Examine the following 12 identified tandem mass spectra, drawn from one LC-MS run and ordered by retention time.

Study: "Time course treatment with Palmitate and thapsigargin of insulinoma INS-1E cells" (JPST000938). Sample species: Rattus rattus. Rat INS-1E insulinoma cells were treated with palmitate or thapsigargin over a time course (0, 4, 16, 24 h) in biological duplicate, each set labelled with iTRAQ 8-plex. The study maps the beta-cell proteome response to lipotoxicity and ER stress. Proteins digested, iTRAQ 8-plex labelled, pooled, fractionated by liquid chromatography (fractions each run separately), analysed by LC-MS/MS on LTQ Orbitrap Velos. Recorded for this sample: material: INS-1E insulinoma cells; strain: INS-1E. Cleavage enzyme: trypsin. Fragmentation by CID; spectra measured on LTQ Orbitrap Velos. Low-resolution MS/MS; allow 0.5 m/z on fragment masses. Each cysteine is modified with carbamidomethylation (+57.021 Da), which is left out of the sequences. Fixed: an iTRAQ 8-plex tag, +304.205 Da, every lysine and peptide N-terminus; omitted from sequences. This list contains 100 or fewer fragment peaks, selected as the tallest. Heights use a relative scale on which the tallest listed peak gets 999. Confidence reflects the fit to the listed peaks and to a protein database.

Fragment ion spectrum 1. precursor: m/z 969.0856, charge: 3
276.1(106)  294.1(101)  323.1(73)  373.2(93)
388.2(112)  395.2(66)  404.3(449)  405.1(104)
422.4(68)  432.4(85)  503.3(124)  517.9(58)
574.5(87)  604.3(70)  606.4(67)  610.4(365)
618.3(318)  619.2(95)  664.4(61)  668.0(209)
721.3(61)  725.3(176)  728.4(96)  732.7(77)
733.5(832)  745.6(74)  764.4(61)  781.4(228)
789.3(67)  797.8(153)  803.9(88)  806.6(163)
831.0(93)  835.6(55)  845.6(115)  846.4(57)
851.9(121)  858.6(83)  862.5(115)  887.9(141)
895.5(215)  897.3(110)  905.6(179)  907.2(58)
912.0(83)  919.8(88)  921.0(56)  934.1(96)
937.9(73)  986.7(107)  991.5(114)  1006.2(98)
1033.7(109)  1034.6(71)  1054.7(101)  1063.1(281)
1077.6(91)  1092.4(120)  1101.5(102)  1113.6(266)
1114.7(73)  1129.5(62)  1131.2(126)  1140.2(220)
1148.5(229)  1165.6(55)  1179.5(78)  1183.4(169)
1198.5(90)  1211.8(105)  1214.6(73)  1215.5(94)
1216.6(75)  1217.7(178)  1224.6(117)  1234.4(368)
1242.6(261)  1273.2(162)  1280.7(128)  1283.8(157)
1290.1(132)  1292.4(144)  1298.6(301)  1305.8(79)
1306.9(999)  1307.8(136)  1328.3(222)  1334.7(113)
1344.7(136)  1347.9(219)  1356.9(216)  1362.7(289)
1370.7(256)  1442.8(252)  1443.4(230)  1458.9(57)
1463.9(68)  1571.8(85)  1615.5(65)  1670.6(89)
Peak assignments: 294.1 y2; 422.4 y3; 610.4 y5; 781.4 y7; 895.5 y8; 1113.6 y9; 1214.6 y10; 1442.8 y12; 1571.8 y13; 574.5 b2; 1033.7 b6; 1334.7 b9; 668.0 b9^2+; 1463.9 b10; 732.7 b10^2+; 789.3 b11^2+; 897.3 b13^2+; 1006.2 b14^2+; 1063.1 b15^2+; 1148.5 b17^2+; 1242.6 b19^2+; 1306.9 b20^2+; 1370.7 b21^2+; 276.1 y2-H2O; 404.3 y3-H2O; 764.4 y7-NH3; 1034.6 b6 iso1; 1114.7 y9 iso1
Possible peptides:
  LRTQDDGEDENNTW[Dioxidation]NGNSTQQM[Oxidation]: 0.90
Theoretical neutral mass: 2904.2371 Da; Precursor neutral mass: 2904.235 Da

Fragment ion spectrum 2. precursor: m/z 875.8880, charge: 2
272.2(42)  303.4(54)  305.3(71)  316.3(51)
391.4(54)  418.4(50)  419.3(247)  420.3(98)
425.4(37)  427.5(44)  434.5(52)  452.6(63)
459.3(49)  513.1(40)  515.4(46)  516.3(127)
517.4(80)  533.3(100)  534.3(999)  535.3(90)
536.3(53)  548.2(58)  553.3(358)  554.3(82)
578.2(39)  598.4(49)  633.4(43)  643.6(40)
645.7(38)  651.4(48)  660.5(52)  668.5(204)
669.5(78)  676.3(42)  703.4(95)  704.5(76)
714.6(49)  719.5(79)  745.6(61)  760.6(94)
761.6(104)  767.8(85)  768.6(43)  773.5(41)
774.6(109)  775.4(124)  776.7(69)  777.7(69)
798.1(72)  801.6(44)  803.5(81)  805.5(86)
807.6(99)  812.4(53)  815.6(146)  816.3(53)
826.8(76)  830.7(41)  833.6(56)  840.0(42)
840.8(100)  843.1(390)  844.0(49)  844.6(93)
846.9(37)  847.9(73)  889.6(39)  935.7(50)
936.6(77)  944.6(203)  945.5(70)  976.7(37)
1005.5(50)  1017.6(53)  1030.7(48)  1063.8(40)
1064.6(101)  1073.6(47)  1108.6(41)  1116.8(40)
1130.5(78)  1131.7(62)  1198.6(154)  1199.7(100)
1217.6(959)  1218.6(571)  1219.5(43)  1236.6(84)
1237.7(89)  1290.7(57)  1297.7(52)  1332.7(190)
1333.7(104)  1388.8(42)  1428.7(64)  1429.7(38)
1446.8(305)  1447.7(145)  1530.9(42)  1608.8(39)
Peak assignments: 553.3 y4; 668.5 y5; 815.6 y6; 944.6 y7; 1073.6 y8; 1130.5 y9; 1217.6 y10; 1332.7 y11; 419.3 b1; 534.3 b2; 807.6 b5; 936.6 b6; 1198.6 b8; 305.3 y2-NH3; 651.4 y5-NH3; 516.3 b2-H2O; 660.5 b4-H2O; 391.4 a1; 420.3 b1 iso1; 535.3 b2 iso1; 554.3 y4 iso1; 669.5 y5 iso1; 945.5 y7 iso1; 1131.7 y9 iso1; 1199.7 b8 iso1; 1218.6 y10 iso1; 1333.7 y11 iso1
Possible peptides:
  NN[Deamidated]SGEEFDCAFR: 0.98
Theoretical neutral mass: 1749.7571 Da; Precursor neutral mass: 1749.761 Da

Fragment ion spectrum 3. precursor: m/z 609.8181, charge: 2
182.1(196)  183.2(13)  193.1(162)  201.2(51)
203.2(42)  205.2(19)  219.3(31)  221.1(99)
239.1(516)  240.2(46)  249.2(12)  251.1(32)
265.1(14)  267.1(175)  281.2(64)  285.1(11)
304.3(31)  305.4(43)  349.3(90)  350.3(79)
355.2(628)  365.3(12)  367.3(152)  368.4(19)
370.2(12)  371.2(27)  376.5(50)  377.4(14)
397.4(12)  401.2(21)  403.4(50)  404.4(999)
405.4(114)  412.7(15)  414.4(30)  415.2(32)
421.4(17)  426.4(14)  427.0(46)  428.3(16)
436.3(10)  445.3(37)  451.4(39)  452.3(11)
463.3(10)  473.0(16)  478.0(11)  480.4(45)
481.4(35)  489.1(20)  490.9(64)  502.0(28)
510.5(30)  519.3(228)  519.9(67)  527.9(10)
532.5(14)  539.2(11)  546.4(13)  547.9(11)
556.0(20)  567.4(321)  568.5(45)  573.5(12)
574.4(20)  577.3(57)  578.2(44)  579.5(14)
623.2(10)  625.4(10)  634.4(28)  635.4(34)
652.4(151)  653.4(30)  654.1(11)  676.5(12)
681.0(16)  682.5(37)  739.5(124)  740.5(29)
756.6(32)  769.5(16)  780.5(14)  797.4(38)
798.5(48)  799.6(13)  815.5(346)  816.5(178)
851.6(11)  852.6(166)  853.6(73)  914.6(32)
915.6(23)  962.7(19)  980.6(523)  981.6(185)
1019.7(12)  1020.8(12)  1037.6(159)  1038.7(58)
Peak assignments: 182.1 y1; 239.1 y2; 367.3 y3; 480.4 y4; 652.4 y6; 815.5 y7; 404.4 b1; 567.4 b2; 682.5 b3; 739.5 b4; 852.6 b5; 980.6 b6; 1037.6 b7; 221.1 y2-H2O; 349.3 y3-H2O; 634.4 y6-H2O; 797.4 y7-H2O; 376.5 a1; 368.4 y3 iso1; 405.4 b1 iso1; 568.5 b2 iso1; 653.4 y6 iso1; 740.5 b4 iso1; 816.5 y7 iso1; 853.6 b5 iso1; 981.6 b6 iso1; 1038.7 b7 iso1
Possible peptides:
  VYN[Deamidated]GLQGY: 0.98
Theoretical neutral mass: 1217.6235 Da; Precursor neutral mass: 1217.622 Da

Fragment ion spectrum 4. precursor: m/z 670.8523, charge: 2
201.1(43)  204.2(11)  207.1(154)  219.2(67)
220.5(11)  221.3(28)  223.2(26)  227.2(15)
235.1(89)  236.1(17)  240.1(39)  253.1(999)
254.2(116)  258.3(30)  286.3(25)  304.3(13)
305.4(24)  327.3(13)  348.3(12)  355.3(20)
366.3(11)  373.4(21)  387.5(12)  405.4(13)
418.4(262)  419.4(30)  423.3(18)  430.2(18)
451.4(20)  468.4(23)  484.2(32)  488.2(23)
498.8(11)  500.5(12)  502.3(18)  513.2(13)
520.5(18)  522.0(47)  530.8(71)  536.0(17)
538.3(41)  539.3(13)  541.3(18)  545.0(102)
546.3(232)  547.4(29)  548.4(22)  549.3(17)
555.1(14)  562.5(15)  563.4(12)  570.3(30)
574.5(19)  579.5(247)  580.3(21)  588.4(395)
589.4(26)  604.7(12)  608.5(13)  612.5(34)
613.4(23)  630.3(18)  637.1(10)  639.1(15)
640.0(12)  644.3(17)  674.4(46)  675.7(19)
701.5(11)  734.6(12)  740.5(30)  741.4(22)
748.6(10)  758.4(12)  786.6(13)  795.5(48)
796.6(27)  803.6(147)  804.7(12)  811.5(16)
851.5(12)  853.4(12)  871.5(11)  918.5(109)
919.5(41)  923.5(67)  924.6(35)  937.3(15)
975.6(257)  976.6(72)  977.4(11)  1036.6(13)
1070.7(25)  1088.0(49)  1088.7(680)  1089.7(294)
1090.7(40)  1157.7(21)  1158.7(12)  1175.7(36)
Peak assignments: 253.1 y2; 538.3 y5; 795.5 y7; 923.5 y8; 418.4 b1; 546.3 b2; 674.4 b3; 803.6 b4; 918.5 b5; 975.6 b6; 1088.7 b7; 1175.7 b8; 235.1 y2-H2O; 1070.7 b7-H2O; 1157.7 b8-H2O; 419.4 b1 iso1; 539.3 y5 iso1; 547.4 b2 iso1; 796.6 y7 iso1; 804.7 b4 iso1; 919.5 b5 iso1; 924.6 y8 iso1; 976.6 b6 iso1; 1089.7 b7 iso1
Possible peptides:
  LQQEDGISF: 0.99
Theoretical neutral mass: 1339.6926 Da; Precursor neutral mass: 1339.690 Da

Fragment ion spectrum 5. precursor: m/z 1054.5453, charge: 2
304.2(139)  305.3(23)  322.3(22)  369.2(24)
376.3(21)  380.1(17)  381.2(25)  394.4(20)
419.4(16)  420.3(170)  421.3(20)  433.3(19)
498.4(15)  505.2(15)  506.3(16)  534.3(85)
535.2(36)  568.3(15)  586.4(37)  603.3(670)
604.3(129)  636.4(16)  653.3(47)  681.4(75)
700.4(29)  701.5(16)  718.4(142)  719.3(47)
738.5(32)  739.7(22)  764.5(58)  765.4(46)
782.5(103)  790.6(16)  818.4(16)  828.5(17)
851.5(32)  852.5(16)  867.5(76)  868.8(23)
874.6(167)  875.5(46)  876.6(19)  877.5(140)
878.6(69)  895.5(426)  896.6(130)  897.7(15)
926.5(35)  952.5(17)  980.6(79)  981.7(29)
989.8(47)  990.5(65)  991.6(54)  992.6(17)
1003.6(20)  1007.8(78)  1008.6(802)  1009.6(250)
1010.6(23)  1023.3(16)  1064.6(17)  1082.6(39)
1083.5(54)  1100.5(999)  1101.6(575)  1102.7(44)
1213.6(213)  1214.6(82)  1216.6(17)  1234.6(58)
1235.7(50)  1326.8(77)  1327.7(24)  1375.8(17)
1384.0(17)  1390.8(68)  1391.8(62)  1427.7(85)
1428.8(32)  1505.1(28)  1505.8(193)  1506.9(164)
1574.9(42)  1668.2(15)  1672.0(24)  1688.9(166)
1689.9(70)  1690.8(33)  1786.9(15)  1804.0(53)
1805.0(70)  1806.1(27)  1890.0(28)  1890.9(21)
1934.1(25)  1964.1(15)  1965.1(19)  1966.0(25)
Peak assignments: 304.2 y2; 603.3 y5; 718.4 y6; 874.6 y8; 1003.6 y9; 1100.5 y10; 1213.6 y11; 1326.8 y12; 1427.7 y13; 1574.9 y14; 1688.9 y15; 420.3 b1; 534.3 b2; 681.4 b3; 782.5 b4; 895.5 b5; 1008.6 b6; 1234.6 b8; 1390.8 b10; 1505.8 b11; 1805.0 b14; 1934.1 b15; 700.4 y6-H2O; 1082.6 y10-H2O; 1083.5 y10-NH3; 764.5 b4-H2O; 877.5 b5-H2O; 990.5 b6-H2O; 1786.9 b14-H2O; 506.3 a2; 653.3 a3; 867.5 a5; 980.6 a6; 421.3 b1 iso1; 535.2 b2 iso1; 604.3 y5 iso1; 701.5 y6-H2O iso1; 719.3 y6 iso1; 875.5 y8 iso1; 896.6 b5 iso1; 1009.6 b6 iso1; 1101.6 y10 iso1; 1214.6 y11 iso1; 1235.7 b8 iso1; 1327.7 y12 iso1; 1391.8 b10 iso1; 1428.8 y13 iso1; 1506.9 b11 iso1; 1689.9 y15 iso1; 1806.1 b14 iso1
Possible peptides:
  DNFTLIPEGVN[Deamidated]GIEER: 0.99
Theoretical neutral mass: 2107.0740 Da; Precursor neutral mass: 2107.076 Da

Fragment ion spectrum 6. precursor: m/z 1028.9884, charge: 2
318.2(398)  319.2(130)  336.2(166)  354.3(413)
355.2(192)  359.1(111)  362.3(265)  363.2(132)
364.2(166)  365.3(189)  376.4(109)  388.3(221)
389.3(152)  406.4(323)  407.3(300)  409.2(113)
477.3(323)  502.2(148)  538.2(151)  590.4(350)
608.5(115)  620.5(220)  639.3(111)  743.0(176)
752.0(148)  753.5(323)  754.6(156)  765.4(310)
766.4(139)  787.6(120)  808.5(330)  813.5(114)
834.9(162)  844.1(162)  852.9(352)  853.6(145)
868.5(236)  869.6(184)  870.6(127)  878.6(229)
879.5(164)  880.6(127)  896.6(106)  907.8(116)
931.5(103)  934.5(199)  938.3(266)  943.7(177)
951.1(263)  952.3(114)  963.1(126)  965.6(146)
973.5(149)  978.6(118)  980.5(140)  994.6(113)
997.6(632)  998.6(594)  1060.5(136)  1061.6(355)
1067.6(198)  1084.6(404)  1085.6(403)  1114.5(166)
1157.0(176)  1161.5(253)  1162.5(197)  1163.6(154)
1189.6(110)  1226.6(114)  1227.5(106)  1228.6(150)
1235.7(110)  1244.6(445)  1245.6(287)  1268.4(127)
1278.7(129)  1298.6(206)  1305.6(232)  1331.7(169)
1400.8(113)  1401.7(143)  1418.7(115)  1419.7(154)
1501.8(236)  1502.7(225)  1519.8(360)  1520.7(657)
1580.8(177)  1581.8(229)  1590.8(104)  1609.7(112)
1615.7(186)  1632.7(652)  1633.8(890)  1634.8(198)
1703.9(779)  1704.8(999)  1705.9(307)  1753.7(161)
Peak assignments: 354.3 y3; 538.2 y5; 639.3 y6; 813.5 y8; 973.5 y9; 1060.5 y10; 1189.6 y11; 1580.8 y14; 406.4 b1; 477.3 b2; 590.4 b3; 753.5 b4; 868.5 b5; 997.6 b6; 1084.6 b7; 1244.6 b8; 1331.7 b9; 1418.7 b10; 1519.8 b11; 1632.7 b12; 1703.9 b13; 336.2 y3-H2O; 1226.6 b8-H2O; 1400.8 b10-H2O; 1501.8 b11-H2O; 754.6 b4 iso1; 1227.5 b8-H2O iso1; 1245.6 b8 iso1; 1502.7 b11-H2O iso1; 1704.8 b13 iso1
Possible peptides:
  TALYDESCSSTLASTF: 0.99
Theoretical neutral mass: 2055.9614 Da; Precursor neutral mass: 2055.962 Da

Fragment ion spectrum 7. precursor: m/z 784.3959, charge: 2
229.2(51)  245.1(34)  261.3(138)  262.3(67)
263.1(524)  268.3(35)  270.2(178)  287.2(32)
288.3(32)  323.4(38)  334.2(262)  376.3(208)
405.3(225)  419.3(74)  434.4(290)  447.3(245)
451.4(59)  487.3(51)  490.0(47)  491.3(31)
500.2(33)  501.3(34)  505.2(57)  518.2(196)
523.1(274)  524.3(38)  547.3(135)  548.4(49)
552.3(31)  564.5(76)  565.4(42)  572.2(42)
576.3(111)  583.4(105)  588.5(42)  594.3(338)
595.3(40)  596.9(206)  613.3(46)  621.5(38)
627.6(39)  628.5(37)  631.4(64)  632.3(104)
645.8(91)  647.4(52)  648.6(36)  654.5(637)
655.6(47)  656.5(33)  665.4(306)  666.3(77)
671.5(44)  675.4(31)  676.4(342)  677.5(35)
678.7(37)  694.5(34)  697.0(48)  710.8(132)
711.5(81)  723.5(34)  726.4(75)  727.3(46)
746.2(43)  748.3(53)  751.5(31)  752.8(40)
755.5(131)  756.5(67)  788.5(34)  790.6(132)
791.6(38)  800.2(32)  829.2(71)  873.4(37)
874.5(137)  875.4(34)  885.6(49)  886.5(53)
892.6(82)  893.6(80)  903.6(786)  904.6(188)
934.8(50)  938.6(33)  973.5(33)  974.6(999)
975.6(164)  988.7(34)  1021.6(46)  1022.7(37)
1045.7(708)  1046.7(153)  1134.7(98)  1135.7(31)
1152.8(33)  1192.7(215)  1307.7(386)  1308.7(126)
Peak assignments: 261.3 y2; 376.3 y3; 594.3 y5; 665.4 y6; 892.6 y8; 1021.6 y9; 1134.7 y10; 434.4 b1; 547.3 b2; 676.4 b3; 790.6 b4; 903.6 b5; 974.6 b6; 1045.7 b7; 1192.7 b8; 1307.7 b9; 576.3 y5-H2O; 647.4 y6-H2O; 874.5 y8-H2O; 885.6 b5-H2O; 886.5 b5-NH3; 548.4 b2 iso1; 595.3 y5 iso1; 666.3 y6 iso1; 677.5 b3 iso1; 791.6 b4 iso1; 904.6 b5 iso1; 975.6 b6 iso1; 1022.7 y9 iso1; 1046.7 b7 iso1; 1135.7 y10 iso1; 1308.7 b9 iso1
Possible peptides:
  ELENLAAM[Oxidation]DLE: 0.99
Theoretical neutral mass: 1566.7754 Da; Precursor neutral mass: 1566.777 Da

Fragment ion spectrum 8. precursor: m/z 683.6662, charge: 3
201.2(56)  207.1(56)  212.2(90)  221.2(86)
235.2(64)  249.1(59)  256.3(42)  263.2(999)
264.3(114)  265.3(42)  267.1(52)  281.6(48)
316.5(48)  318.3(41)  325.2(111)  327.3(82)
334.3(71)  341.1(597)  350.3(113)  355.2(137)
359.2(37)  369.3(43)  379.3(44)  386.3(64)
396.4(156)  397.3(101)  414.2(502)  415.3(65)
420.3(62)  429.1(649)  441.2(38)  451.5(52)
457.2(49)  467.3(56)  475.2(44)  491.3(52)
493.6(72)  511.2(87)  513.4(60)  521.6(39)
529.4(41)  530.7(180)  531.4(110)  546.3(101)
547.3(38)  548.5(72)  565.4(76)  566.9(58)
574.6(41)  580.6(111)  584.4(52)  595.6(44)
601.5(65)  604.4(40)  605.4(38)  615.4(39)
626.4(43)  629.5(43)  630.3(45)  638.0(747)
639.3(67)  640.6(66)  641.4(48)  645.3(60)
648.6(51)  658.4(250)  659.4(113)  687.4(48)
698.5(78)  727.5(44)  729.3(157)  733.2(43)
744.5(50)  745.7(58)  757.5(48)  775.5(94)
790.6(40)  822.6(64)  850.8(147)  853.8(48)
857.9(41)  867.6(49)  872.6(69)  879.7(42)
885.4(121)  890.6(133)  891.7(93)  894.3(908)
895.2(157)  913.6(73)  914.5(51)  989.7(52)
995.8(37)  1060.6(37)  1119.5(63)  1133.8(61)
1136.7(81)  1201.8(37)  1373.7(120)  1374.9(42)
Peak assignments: 263.2 y2; 350.3 y3; 775.5 y7; 890.6 y8; 1136.7 y10; 420.3 b1; 729.3 b4; 913.6 b6; 1060.6 b7; 530.7 b7^2+; 580.6 b8^2+; 638.0 b9^2+; 1373.7 b10; 687.4 b10^2+; 850.8 b13^2+; 894.3 b14^2+; 658.4 y6-H2O; 529.4 a2; 659.4 y6-H2O iso1; 891.7 y8 iso1; 914.5 b6 iso1
Possible peptides:
  DHGDLAFVDVPNDSPF: 0.99
Theoretical neutral mass: 2047.9794 Da; Precursor neutral mass: 2047.977 Da

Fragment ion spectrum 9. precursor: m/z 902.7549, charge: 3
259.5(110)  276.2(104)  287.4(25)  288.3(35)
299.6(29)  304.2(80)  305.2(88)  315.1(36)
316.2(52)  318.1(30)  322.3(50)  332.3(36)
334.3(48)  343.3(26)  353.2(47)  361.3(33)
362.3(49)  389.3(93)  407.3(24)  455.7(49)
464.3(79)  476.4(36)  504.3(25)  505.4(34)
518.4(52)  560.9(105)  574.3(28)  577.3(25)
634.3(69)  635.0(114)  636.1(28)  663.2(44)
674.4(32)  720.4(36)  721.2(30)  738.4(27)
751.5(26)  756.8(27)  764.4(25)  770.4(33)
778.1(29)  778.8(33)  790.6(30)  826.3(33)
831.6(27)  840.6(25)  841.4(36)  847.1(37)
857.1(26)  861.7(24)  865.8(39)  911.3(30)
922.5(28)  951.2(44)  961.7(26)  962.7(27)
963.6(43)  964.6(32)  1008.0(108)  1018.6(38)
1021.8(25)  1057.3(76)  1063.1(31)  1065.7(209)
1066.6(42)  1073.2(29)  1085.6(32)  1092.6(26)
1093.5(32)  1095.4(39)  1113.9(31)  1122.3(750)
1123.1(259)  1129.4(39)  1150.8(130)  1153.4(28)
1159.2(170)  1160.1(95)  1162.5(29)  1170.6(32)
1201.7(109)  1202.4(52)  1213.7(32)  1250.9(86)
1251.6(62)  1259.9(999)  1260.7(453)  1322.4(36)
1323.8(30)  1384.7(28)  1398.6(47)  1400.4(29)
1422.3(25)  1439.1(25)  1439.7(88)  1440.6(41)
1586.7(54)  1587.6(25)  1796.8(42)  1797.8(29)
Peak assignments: 407.3 y3; 464.3 y4; 577.3 y5; 922.5 y8; 1439.7 y13; 1586.7 y14; 1796.8 y16; 362.3 b1; 518.4 b2; 560.9 b8^2+; 778.1 b12^2+; 1065.7 b17^2+; 1122.3 b18^2+; 1150.8 b19^2+; 1259.9 b20^2+; 389.3 y3-H2O; 674.4 y6-H2O; 334.3 a1; 1008.0 b16^2+ or b7; 1250.9 b9-NH3 or b20-H2O^2+; 1440.6 y13 iso1; 1587.6 y14 iso1; 1797.8 y16 iso1
Possible peptides:
  GRPPPTPLFGDDDDDDDIGW[Dioxidation]LG: 0.90
Theoretical neutral mass: 2705.2400 Da; Precursor neutral mass: 2705.243 Da

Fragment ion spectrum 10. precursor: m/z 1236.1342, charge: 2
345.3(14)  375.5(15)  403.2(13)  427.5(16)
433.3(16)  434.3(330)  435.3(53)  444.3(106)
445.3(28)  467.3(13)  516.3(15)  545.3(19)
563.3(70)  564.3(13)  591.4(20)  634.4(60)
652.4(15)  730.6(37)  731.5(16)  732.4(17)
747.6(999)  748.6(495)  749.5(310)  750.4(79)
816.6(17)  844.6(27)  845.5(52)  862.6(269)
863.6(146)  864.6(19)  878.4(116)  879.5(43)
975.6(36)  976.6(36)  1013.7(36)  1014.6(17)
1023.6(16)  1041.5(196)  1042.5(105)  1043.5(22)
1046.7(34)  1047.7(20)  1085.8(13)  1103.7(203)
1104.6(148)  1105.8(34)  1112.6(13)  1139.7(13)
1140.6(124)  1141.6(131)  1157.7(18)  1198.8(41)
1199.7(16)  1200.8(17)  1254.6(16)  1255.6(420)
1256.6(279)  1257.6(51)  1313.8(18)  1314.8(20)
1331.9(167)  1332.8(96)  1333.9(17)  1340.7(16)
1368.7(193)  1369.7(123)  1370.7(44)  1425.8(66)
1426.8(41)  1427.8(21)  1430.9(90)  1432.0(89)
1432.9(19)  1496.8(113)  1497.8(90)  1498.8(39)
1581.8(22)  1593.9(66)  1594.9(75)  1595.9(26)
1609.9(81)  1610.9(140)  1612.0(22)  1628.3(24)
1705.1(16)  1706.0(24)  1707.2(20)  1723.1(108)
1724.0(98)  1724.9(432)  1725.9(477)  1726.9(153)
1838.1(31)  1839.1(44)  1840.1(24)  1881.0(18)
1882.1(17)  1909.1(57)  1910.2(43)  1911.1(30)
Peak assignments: 345.3 y3; 444.3 y4; 591.4 y5; 747.6 y7; 862.6 y8; 975.6 y9; 1046.7 y10; 1103.7 y11; 1331.9 y13; 1430.9 y14; 1593.9 y15; 1723.1 y16; 1838.1 y17; 1909.1 y18; 434.3 b1; 563.3 b2; 634.4 b3; 878.4 b5; 1041.5 b6; 1140.6 b7; 1255.6 b8; 1368.7 b9; 1425.8 b10; 1496.8 b11; 1609.9 b12; 1724.9 b13; 730.6 y7-NH3; 844.6 y8-H2O; 845.5 y8-NH3; 1198.8 y12-H2O; 1313.8 y13-H2O; 1706.0 y16-NH3; 545.3 b2-H2O; 1581.8 a12; 435.3 b1 iso1; 445.3 y4 iso1; 564.3 b2 iso1; 748.6 y7 iso1; 863.6 y8 iso1; 879.5 b5 iso1; 1042.5 b6 iso1; 1047.7 y10 iso1; 1104.6 y11 iso1; 1256.6 b8 iso1; 1332.8 y13 iso1; 1369.7 b9 iso1; 1426.8 b10 iso1; 1432.0 y14 iso1; 1497.8 b11 iso1; 1594.9 y15 iso1; 1707.2 y16-NH3 iso1; 1724.0 y16 iso1; 1725.9 b13 iso1; 1839.1 y17 iso1; 1910.2 y18 iso1
Possible peptides:
  EEADEYVDIGALN[Deamidated]GVFVLGR: 0.98
Theoretical neutral mass: 2470.2534 Da; Precursor neutral mass: 2470.254 Da

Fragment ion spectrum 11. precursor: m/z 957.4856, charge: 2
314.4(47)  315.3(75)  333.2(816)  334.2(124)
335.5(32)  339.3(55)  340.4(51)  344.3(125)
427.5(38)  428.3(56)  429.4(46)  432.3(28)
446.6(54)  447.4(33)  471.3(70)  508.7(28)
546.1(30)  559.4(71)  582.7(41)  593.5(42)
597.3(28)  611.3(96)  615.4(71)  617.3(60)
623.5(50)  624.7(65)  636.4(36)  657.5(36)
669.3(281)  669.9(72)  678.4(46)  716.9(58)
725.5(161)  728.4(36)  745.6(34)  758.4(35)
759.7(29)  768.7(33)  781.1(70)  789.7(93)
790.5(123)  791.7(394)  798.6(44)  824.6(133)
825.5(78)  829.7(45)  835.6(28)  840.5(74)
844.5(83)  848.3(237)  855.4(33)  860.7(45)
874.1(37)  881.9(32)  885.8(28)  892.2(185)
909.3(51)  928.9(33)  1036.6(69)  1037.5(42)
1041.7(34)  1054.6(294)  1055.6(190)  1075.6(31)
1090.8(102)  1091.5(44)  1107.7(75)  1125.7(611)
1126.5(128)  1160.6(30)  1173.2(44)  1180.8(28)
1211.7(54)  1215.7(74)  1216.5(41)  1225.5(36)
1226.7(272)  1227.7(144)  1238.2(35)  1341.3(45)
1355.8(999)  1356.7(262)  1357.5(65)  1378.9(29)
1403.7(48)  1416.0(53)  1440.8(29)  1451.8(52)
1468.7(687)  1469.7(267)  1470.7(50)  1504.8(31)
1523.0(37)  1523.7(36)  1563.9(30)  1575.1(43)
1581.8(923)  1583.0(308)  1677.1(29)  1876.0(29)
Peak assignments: 333.2 y3; 559.4 y5; 789.7 y7; 860.7 y8; 1090.8 y10; 725.5 b3; 824.6 b4; 1054.6 b6; 1125.7 b7; 1226.7 b8; 1355.8 b9; 1468.7 b10; 1581.8 b11; 315.3 y3-H2O; 428.3 y4-H2O; 1504.8 y13-H2O; 1036.6 b6-H2O; 1107.7 b7-H2O; 1563.9 b11-H2O; 1677.1 b12-H2O; 825.5 b4 iso1; 1037.5 b6-H2O iso1; 1055.6 b6 iso1; 1126.5 b7 iso1; 1227.7 b8 iso1; 1356.7 b9 iso1; 1469.7 b10 iso1; 1583.0 b11 iso1
Possible peptides:
  SW[Dioxidation]DVETATELLLSN: 0.85
Theoretical neutral mass: 1912.9573 Da; Precursor neutral mass: 1912.957 Da

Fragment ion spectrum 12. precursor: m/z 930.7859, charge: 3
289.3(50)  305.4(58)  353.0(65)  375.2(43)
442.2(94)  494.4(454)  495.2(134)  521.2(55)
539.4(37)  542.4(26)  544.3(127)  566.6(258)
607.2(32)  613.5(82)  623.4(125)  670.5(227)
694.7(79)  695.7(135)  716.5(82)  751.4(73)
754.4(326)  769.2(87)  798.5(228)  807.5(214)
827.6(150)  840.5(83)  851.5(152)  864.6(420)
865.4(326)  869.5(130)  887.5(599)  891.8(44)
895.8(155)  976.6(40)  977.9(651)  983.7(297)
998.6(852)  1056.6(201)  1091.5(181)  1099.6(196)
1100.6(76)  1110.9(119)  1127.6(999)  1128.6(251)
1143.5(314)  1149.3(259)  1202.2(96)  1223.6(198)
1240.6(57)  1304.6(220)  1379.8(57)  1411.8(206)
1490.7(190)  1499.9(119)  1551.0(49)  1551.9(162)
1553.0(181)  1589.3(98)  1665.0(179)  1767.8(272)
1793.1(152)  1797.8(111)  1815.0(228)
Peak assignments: 494.4 y3; 754.4 y5; 869.5 y6; 998.6 y7; 1127.6 y8; 1240.6 y9; 1411.8 y11; 694.7 b3; 807.5 b4; 864.6 b5; 977.9 b6; 1379.8 b10; 1551.0 b12; 1793.1 b14; 1149.3 b18^2+; 375.2 y2-H2O; 851.5 y6-H2O; 1223.6 y9-NH3; 983.7 y17-H2O^2+; 495.2 y3 iso1; 1128.6 y8 iso1
Possible peptides:
  IFELGLGDDDGNLEEDFITW[Dioxidation]R: 0.85
Theoretical neutral mass: 2789.3339 Da; Precursor neutral mass: 2789.336 Da